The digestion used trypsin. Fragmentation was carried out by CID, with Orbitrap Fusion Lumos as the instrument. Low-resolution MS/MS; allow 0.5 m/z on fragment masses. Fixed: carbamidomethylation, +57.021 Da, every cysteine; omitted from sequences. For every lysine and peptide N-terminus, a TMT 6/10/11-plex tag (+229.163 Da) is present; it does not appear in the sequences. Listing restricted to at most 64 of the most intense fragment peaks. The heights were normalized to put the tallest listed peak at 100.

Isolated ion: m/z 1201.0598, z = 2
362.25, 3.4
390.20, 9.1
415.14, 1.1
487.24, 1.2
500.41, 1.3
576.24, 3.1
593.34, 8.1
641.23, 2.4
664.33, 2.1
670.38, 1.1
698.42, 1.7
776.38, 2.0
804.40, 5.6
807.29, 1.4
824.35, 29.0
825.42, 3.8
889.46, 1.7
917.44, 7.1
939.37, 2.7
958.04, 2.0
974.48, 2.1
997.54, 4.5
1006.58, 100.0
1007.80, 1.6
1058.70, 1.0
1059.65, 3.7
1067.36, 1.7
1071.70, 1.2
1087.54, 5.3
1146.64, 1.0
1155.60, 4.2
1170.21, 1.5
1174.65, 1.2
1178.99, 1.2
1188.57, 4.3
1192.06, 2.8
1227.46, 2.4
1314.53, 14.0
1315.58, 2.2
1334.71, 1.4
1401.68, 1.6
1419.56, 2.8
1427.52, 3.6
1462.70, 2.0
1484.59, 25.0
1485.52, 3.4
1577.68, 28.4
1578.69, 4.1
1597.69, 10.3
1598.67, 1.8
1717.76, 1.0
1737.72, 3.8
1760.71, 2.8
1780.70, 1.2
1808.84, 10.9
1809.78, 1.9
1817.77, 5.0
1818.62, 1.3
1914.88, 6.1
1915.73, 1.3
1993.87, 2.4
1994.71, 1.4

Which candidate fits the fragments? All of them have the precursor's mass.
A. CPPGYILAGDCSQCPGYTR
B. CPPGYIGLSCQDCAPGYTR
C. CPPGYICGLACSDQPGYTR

CPPGYIGLSCQDCAPGYTR, labeled B.

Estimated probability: 99%
Peak identities:
1006.58 → y18++
824.35 → y7
1577.68 → b12
1484.59 → y13
1314.53 → y11
1808.84 → b14
1597.69 → y14
390.20 → b1
593.34 → y5
917.44 → b6
1914.88 → y17
804.40 → b5
1087.54 → b8
1817.77 → y16
997.54 → y18-H2O++
1578.69 → b12 iso1
1737.72 → b13
825.42 → y7 iso1
1059.65 → a8
1427.52 → y12
1485.52 → y13 iso1
362.25 → a1
576.24 → y5-NH3
1760.71 → y15
1192.06 → prec-H2O++
939.37 → y8
1227.46 → y10
1993.87 → y18-H2O
641.23 → b4
1315.58 → y11 iso1
664.33 → y6
974.48 → b7
776.38 → a5
1462.70 → b11
1809.78 → b14 iso1
1598.67 → y14 iso1
1334.71 → b10
1994.71 → y18-H2O iso1
1915.73 → y17 iso1
1818.62 → y16 iso1
1174.65 → b9
487.24 → b2